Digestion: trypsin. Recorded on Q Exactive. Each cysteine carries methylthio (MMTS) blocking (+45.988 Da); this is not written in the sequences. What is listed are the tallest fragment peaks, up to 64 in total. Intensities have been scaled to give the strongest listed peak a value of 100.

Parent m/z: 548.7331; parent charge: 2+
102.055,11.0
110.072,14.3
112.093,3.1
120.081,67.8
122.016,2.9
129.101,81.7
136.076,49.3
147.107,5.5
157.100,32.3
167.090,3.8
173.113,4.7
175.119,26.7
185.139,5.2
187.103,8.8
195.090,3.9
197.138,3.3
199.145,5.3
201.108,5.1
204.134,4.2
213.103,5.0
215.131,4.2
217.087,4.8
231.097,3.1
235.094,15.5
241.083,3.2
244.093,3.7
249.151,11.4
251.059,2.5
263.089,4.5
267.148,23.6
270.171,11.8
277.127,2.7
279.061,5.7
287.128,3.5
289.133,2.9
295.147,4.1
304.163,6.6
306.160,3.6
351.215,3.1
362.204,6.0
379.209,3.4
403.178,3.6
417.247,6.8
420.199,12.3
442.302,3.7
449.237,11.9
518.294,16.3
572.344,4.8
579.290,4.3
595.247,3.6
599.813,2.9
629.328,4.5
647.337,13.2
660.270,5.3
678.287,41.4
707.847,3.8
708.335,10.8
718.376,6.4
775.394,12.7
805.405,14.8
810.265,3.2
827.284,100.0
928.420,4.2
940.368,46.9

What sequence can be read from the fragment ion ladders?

The precursor m/z of 548.7331 at charge 2+ translates to a neutral mass of 1095.452 Da.

The y ions, taken from the C-terminus, build up from water plus a proton (19.018):
y1 175.119: +156.101 = R
y2 306.160: +131.041 = M
y3 420.199: +114.039 = N
y5 678.287: +258.088 = perhaps E + E
y6 827.284: +148.997 = C(+45.99)
y7 940.368: +113.084 = L/I
From the last y ion up to MH+: 156.09 = possibly R, or G + V

From these steps alone: [gap 156.09]LC[gap 258.088]NMR. Any L could be I.

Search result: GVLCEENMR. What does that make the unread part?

The gap of 156.09 is GV, calculated 156.090.
The gap of 258.088 is EE, calculated 258.085.
The whole peptide comes to 1095.451 Da, against 1095.452 measured.

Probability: 99%
Peaks accounted for: immonium E 102.055, a2 129.101, y1 175.119, int(LC-CO) 235.094, int(EN) 244.093, int(LC) 263.089, y2-NH3 289.133, y2 306.160, y3-NH3 403.178, y3 420.199, y5 678.287, y6-NH3 810.265, y6 827.284, y7 940.368